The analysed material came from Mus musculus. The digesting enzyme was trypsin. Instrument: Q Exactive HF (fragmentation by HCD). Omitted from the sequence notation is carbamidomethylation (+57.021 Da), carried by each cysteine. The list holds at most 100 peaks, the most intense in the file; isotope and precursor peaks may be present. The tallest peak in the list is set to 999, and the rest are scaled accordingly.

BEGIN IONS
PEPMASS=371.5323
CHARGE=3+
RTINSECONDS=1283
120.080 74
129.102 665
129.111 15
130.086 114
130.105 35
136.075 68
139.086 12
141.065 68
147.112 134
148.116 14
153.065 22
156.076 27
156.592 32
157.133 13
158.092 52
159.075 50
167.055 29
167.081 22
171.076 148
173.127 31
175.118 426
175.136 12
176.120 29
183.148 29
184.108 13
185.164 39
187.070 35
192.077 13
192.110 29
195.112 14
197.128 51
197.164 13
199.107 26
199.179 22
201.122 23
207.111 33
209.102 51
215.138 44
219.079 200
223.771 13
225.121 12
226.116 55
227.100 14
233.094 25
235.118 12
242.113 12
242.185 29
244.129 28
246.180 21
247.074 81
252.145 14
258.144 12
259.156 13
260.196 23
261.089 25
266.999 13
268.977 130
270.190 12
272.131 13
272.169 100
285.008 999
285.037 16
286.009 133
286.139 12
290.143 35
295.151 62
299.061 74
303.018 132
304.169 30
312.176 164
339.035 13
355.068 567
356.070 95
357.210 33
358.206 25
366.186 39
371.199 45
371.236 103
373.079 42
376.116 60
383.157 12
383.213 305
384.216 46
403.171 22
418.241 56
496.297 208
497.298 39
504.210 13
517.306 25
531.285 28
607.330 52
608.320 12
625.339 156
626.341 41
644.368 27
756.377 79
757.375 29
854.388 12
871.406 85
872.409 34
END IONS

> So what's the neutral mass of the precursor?
(m/z − 1.00728) × 3 = 1111.575 Da.

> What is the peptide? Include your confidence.
LKDMELAHR [very strong, 99%]

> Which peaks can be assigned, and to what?
y2(2+)	156.592
y1-NH3	158.092
y1	175.118
y1 M+1	176.120
y3(2+)	192.110
b2	242.185
y2-NH3	295.151
y5-H2O(2+)	304.169
y2	312.176
b3	357.210
y3-NH3	366.186
DME internal	376.116
y3	383.213
y3 M+1	384.216
y4	496.297
y4 M+1	497.298
KDME internal	504.210
y5-H2O	607.330
y5	625.339
y5 M+1	626.341
y6	756.377
y6 M+1	757.375
y7	871.406
y7 M+1	872.409

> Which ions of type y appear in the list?
y1, y2, y3, y4, y5, y6 and y7.

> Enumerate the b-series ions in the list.
b2 and b3.